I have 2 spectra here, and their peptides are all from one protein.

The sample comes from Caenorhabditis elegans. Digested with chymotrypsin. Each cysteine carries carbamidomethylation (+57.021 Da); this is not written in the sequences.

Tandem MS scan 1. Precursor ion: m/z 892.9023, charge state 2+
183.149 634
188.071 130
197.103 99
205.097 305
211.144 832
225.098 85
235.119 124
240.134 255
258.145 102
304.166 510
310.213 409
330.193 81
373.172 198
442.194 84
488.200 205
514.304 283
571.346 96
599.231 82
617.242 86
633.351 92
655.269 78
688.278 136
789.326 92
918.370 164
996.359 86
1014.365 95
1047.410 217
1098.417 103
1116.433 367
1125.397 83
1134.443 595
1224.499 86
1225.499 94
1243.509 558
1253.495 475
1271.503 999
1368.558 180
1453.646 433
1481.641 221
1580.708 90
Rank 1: KEDDEATEESHPIVW
Match confidence: 0.99
Marked peaks:
183.149 634 int. PI-CO
188.071 130 ?
197.103 99 int. SH-CO
205.097 305 y1
211.144 832 int. PI
225.098 85 int. SH
235.119 124 int. HP
240.134 255 b2-H2O
258.145 102 b2
304.166 510 y2
310.213 409 int. PIV
330.193 81 ?
373.172 198 b3
442.194 84 ?
488.200 205 b4
514.304 283 y4
571.346 96 ?
599.231 82 b5-H2O
617.242 86 b5
633.351 92 ?
655.269 78 ?
688.278 136 b6
789.326 92 b7
918.370 164 b8
996.359 86 ?
1014.365 95 ?
1047.410 217 b9
1098.417 103 ?
1116.433 367 b10-H2O
1125.397 83 ?
1134.443 595 b10
1224.499 86 ?
1225.499 94 ?
1243.509 558 a11
1253.495 475 b11-H2O
1271.503 999 b11
1368.558 180 b12
1453.646 433 a13
1481.641 221 b13
1580.708 90 b14

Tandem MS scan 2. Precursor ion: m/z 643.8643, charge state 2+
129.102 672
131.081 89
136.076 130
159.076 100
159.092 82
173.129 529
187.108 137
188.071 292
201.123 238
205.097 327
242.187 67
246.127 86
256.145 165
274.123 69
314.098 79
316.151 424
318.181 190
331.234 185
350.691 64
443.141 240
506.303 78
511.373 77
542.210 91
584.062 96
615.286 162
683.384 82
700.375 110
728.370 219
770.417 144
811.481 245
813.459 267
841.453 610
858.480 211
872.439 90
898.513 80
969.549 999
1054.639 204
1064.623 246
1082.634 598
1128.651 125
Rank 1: ASGGADRIIKIW
Match confidence: 0.99
Marked peaks:
129.102 672 ?
131.081 89 a2
136.076 130 ?
159.076 100 b2
159.092 82 imm(W)
173.129 529 ?
187.108 137 ?
188.071 292 ?
201.123 238 ?
205.097 327 y1
242.187 67 int. IK
246.127 86 ?
256.145 165 ?
274.123 69 ?
314.098 79 ?
316.151 424 ?
318.181 190 y2
331.234 185 ?
350.691 64 ?
443.141 240 ?
506.303 78 ?
511.373 77 int. RIIK
542.210 91 ?
584.062 96 ?
615.286 162 b7
683.384 82 ?
700.375 110 a8
728.370 219 b8
770.417 144 ?
811.481 245 ?
813.459 267 a9
841.453 610 b9
858.480 211 ?
872.439 90 ?
898.513 80 ?
969.549 999 b10
1054.639 204 a11
1064.623 246 b11-H2O
1082.634 598 b11
1128.651 125 y10

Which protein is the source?
Pleiotropic regulator 1 (plrg-1, G5EEL2).

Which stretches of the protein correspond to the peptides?
ASGGADRIIKIW (200-211), KEDDEATEESHPIVW (470-484).

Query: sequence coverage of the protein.
Coverage: 27 of 494 residues, 5%.